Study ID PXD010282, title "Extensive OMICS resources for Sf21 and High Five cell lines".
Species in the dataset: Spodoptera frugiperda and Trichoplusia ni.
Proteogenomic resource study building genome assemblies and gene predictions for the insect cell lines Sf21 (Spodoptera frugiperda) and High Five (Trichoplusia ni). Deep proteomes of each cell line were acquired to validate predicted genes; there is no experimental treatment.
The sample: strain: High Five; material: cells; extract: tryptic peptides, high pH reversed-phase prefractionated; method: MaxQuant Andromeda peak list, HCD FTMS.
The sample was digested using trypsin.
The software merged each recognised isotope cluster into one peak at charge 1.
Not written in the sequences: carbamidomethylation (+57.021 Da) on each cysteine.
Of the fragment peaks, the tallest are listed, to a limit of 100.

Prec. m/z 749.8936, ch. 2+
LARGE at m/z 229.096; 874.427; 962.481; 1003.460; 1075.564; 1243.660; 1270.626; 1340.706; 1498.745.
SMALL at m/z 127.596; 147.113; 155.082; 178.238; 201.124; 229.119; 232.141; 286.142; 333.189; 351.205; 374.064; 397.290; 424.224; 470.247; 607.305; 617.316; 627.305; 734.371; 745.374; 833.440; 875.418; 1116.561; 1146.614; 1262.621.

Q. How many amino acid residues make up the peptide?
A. 15 residues.

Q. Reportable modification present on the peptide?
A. No, none to report.

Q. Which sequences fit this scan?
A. TGPPAIEVTSAEQAK, 99%

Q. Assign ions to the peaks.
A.
* 1340.706 = y13
* 1243.660 = y12
* 962.481 = y9
* 1075.564 = y10
* 833.440 = y8
* 1146.614 = y11
* 155.082 = int(GP)
* 229.119 = int(EV)
* 201.124 = y2-NH3
* 424.224 = b5
* 734.371 = y7
* 147.113 = y1

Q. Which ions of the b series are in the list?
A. b5.